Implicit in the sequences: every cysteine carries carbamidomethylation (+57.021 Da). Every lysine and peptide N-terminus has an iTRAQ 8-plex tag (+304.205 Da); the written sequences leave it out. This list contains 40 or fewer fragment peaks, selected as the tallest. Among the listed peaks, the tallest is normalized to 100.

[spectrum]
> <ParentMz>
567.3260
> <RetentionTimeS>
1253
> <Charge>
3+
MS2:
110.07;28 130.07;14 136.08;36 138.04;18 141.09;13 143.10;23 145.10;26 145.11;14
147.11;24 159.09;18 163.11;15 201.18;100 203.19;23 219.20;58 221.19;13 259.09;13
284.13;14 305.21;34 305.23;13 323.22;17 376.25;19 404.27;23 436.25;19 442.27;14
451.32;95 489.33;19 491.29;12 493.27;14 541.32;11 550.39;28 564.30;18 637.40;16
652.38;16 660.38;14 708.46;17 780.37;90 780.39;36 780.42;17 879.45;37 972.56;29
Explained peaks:
  436.25 b1
  451.32 y1
  493.27 b2
  550.39 y2
  708.46 y4
  780.39 b5
  879.45 b6
Proposed peptide: MGATDVIASVK (99%)
Modified residues: only the fixed ones; Chemical formula: C60[13C]14H130N18[15N]2O22S; Theoretical neutral mass: 1698.9800 Da; Error: -14.0 ppm; Share of listed intensity explained: 23%; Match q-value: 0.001; Precursor neutral mass: 1698.956 Da; Order not fixed by the main ion series: A3-D5, A8-S9

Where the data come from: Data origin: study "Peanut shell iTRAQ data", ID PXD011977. Sample from Arachis hypogaea. Recorded for this sample: run type: fraction series; material: shell; extract: high-pH reversed-phase peptide fraction; itraq channels: mixed treatment conditions. The sample was digested using trypsin. Run on TripleTOF 5600.